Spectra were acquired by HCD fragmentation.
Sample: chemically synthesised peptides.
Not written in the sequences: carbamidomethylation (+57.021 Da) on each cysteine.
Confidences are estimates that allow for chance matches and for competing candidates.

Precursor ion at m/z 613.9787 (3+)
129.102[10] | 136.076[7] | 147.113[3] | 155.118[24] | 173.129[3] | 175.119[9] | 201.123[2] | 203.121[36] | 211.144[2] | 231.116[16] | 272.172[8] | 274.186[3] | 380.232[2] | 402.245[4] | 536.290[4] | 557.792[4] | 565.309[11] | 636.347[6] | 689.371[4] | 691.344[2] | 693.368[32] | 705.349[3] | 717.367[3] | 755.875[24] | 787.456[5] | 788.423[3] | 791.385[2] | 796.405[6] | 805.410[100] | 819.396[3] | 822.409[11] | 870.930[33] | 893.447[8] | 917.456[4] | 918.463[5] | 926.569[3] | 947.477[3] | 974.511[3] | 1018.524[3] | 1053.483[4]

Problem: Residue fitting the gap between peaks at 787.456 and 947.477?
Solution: Observed difference: 160.021. Matching residue: cysteine (C) with carbamidomethylation. Residue mass: 160.031.

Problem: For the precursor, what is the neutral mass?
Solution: It is 1838.914 Da, since (m/z − 1.00728) × 3 gives that value.

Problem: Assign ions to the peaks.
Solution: y14++ 805.410, a2 203.121, y15++ 870.930, y6 693.368, y13++ 755.875, b2 231.116, y4 565.309, y7 822.409, y1 175.119, y8 893.447, imm(Y) 136.076, y14-H2O++ 796.405, y5 636.347, b7 787.456, y3 402.245, y9 1053.483, b8 947.477, internal VT-CO 173.129, b9 1018.524, y12++ 705.349, y2 274.186, internal VT 201.123

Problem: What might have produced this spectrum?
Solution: VMVTRSLCAEGAYQVR (confidence 99%)

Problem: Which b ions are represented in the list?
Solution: b2, b7, b8 and b9.

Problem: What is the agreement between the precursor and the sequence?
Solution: Theory gives m/z 613.9783; the error is then +0.6 ppm.